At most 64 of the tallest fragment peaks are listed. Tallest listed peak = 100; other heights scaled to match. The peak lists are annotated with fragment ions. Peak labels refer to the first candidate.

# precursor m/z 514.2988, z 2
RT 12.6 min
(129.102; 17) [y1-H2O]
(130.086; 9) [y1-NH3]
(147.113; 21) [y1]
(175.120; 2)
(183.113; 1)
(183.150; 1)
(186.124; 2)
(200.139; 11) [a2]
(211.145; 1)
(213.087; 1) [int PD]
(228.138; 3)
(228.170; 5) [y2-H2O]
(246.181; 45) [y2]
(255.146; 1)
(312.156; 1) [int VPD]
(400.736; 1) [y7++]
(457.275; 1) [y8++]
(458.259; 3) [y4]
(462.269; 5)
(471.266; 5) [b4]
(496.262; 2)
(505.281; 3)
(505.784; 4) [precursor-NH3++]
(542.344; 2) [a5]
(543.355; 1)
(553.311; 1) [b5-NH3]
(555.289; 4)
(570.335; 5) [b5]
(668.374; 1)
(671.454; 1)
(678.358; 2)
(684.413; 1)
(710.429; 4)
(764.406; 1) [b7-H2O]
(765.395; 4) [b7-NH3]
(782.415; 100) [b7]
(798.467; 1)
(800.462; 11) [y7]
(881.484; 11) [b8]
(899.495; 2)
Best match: NLSRVPDVK
Confidence: 0.99
Calculated mass: 1026.5822 Da; Precursor error: +0.8 ppm; Explained intensity: 87%; Order not shown by the fragments: S3-R4, P6-D7

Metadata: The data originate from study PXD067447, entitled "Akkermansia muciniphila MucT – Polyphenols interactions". The analysed material came from Akkermansia muciniphila ATCC BAA-835. Recorded for this sample: strain: MucT (ATCC BAA-835); material: cells; medium: basal medium; treatment: vehicle control; time: 21 h. Proteins were digested with trypsin. The spectra come from Orbitrap Exploris 480, and fragmentation was by HCD.